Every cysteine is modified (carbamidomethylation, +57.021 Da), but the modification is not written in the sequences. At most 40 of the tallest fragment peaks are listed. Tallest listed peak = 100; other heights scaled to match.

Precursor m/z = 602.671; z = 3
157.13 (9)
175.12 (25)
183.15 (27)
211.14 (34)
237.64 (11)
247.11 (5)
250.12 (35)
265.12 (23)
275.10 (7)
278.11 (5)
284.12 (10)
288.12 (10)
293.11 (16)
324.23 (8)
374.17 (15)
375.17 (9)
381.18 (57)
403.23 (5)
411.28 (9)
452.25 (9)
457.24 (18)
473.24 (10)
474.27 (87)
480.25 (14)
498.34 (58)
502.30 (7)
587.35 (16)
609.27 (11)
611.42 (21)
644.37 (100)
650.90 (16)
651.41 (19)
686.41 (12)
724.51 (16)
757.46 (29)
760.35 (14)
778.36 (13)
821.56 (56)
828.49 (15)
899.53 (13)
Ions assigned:
| m/z | ion |
|---|---|
| 175.12 | y1 |
| 250.12 | a2 |
| 278.11 | b2 |
| 284.12 | PAD internal |
| 324.23 | PLI internal |
| 375.17 | b3 |
| 381.18 | PPAD internal |
| 411.28 | y7++ |
| 480.25 | PPADV internal |
| 498.34 | y4 |
| 609.27 | PMPPAD internal |
| 611.42 | y5 |
| 650.90 | y12++ |
| 651.41 | y12++ M+1 |
| 724.51 | y6 |
| 821.56 | y7 |
Potential peptides:
  NYPMPPADVPLIPILR | high, 99%
Elemental formula: C85H136N20O21S; Explained intensity: 42%; Cleavages seen: 8 of 15; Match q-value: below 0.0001; Source protein: 8-oxo-dGTP diphosphatase (mutT, Q5LWL5); Protein positions: 114-129; Species: Ruegeria pomeroyi; Measured neutral mass: 1804.991 Da; Order not fixed by the main ion series: N1-Y2, P5-V9, P13-L15
Likely interfering peptide: EYVVSEAMAALGIPTTR (3+, m/z 603.31): b2 293.11, y4 474.27, y5 587.35, y6 644.37, y7 757.46, b7 778.36, y8 828.49, y9 899.53

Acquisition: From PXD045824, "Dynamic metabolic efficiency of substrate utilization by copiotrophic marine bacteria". Species in the dataset: Alteromonas macleodii and Ruegeria pomeroyi DSS-3. Conditions of this sample: strain: DSS-3; material: cells; medium: acetate. Peptides were generated by digestion with trypsin. Data were collected on Orbitrap Fusion.